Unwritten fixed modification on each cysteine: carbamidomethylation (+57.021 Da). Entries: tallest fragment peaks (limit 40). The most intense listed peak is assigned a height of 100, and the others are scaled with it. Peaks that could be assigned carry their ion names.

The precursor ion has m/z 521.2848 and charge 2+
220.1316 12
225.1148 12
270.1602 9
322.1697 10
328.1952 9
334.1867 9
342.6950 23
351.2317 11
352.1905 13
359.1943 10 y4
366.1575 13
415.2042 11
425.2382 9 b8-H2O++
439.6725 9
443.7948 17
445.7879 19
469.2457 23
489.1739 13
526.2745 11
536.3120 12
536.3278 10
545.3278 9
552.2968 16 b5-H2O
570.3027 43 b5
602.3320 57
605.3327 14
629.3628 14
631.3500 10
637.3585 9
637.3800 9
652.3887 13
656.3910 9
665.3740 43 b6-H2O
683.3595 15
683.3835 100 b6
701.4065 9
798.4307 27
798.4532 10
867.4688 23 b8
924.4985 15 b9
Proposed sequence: FALHTLPSGV
Confidence in the match: 0.75
Competing matches: none

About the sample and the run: The digestion used trypsin.